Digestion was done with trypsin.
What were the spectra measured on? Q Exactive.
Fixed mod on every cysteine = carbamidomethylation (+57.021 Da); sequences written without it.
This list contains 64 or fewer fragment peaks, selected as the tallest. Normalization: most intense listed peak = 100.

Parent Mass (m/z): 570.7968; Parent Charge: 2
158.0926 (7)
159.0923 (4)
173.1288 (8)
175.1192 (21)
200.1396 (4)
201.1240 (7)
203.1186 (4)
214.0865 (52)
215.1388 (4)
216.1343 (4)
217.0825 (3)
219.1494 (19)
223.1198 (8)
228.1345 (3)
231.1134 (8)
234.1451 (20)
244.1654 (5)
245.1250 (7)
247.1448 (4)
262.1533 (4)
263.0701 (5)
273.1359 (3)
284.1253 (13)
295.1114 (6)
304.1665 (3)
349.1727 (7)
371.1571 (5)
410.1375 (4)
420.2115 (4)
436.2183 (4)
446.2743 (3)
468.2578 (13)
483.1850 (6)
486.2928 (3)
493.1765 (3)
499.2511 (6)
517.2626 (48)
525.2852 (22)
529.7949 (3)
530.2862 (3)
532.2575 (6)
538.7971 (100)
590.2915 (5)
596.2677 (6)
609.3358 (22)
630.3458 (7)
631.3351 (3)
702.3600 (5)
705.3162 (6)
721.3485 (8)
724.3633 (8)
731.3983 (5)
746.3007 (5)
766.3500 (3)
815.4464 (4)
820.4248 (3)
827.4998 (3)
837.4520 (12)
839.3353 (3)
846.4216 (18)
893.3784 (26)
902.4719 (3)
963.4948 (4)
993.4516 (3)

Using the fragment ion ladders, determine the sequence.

The precursor ion at m/z 570.7968 carries charge 2+, so its neutral mass is 1139.579 Da.

y ladder, starting at 19.018 for water plus a proton, read from the C-terminus:
y1 175.1192: +156.1014 = R
y2 262.1533: +87.0341 = S
y4 446.2743: +184.1210 = possibly A + L/I
y5 609.3358: +163.0615 = Y
y6 724.3633: +115.0275 = D
y7 837.4520: +113.0887 = L/I
Beyond the last y ion, up to the whole peptide (MH+): 303.13 = possibly M(+15.99) + R

b ions, from the N-terminus, starting at a proton (1.007):
b ion 532.2575: +531.2502 = residues not identified by this step
b ion 766.3500: +234.0925 = possibly A + Y, or F + S, or H + P
Delta (MH+ - H2O - last b): 356.23 = residues not identified by this step

Joining the ladders at b 766.3500 and y 446.2743: 71.03 = A
Joining the ladders at b 766.3500 and y 262.1533: 113.09 = L/I

Reading, N- to C-terminus: <gap 303.13>LDYALSR (unresolved stretches are given as masses). Any L could be I.

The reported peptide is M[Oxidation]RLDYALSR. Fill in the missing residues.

The gap of 303.13 is M[Oxidation]R, calculated 303.137.
Total: 1139.576 Da calculated, 1139.579 Da from the precursor.

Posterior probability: 99%
Interpreted peaks: y1-NH3+ at 158.09, y1+ at 175.12, y2-NH3+ at 245.13, y2+ at 262.15, y4+ at 446.27, b4-CH4SO+ at 468.26, b4+ at 532.26, parent-CH4SO++ at 538.80, y5+ at 609.34, b6-CH4SO+ at 702.36, y6+ at 724.36, b6+ at 766.35, b7-CH4SO+ at 815.45, y7-NH3+ at 820.42, y7+ at 837.45, b8-CH4SO+ at 902.47
Likely co-fragmented peptide: FVGMDETGQR (2+), giving b2+ at 247.14, b3+ at 304.17, y5+ at 590.29, y6+ at 705.32, y8+ at 893.38